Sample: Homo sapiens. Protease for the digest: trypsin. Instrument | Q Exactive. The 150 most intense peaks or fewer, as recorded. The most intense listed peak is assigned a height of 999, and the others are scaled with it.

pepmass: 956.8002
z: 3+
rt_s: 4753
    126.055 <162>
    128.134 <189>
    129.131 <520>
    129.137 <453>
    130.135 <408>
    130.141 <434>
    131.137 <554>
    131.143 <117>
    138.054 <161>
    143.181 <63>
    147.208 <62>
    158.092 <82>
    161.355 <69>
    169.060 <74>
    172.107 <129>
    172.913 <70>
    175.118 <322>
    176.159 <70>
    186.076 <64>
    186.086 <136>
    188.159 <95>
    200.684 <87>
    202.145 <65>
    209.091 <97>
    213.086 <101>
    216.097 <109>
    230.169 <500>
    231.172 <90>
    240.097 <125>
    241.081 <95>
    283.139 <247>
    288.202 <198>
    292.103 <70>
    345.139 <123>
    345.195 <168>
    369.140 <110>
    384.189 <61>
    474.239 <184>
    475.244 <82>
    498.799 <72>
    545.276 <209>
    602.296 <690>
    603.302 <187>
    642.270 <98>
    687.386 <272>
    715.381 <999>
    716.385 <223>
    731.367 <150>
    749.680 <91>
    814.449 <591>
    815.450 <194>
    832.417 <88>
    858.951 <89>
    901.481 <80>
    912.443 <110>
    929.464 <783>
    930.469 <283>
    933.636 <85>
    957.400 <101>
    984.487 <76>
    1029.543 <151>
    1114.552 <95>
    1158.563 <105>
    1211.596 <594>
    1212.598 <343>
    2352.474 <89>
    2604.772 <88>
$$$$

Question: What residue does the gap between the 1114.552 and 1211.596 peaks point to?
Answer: Measured gap 97.044 versus residue mass 97.053: a match to proline (P).

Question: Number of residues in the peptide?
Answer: Number of residues: 25.

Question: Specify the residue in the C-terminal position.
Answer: Arginine, R.

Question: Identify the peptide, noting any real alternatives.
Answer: [TMT6plex]-DEAGIVSQEEQGGQPGQPTGQEELR
Assignment confidence: confident, 99%

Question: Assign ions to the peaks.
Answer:
715.381  b5
929.464  y8
602.296  b4
1211.596  y11
814.449  b6
131.137  reporter
129.131  reporter
230.169  tag ion
129.137  reporter
130.141  reporter
130.135  reporter
1212.598  y11 isotope
175.118  y1
930.469  y8 isotope
687.386  a5
283.139  internal-GQP
716.385  b5 isotope
545.276  b3
288.202  y2
815.450  b6 isotope
128.134  reporter
603.302  b4 isotope
474.239  b2
345.195  b1
1029.543  b8
731.367  y6
186.086  internal-QG
345.139  internal-SQE
131.143  reporter
912.443  y8-NH3
216.097  internal-SQ
642.270  internal-PTGQEE
1114.552  y10
231.172  tag ion isotope
832.417  y7
158.092  y1-NH3
475.244  b2 isotope
901.481  b7
384.189  internal-GQPT

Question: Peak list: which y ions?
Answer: y1, y2, y6, y7, y8, y10 and y11.

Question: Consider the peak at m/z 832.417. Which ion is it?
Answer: It is y7 at m/z 832.417: the last 7 residues (TGQEELR), charge 1+.

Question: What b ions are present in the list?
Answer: b1, b2, b3, b4, b5, b6, b7 and b8.